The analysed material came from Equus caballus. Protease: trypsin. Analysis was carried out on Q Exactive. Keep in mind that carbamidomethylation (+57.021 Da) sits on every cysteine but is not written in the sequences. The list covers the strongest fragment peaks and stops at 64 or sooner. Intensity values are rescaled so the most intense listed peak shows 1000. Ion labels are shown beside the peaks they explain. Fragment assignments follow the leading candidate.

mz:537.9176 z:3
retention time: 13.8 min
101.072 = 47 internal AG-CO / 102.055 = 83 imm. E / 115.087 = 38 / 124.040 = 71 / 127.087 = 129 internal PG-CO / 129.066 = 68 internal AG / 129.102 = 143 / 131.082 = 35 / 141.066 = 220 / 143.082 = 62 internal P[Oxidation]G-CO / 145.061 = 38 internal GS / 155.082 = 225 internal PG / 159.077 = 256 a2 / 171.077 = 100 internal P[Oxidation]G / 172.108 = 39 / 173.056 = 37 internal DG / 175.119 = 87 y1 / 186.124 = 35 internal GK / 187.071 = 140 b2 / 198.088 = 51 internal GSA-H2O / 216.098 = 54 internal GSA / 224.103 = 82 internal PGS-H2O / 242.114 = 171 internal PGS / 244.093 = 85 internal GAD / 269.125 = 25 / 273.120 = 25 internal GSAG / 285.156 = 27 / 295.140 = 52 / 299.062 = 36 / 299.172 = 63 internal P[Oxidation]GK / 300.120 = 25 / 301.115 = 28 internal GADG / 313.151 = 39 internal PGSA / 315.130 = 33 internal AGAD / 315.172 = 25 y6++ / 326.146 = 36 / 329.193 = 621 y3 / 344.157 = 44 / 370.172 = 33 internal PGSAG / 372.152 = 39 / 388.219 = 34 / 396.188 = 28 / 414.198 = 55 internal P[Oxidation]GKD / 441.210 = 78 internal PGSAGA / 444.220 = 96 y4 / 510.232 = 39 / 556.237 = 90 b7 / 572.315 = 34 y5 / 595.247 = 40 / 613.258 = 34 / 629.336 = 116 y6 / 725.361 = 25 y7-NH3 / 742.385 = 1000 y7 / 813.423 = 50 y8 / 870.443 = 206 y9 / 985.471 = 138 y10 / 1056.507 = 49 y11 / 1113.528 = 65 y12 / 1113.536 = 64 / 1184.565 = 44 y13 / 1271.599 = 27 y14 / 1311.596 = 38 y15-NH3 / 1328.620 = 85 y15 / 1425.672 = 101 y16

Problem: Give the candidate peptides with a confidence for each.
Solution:
- GEPGSAGADGAP[Oxidation]GKDGPR (prob. 0.90)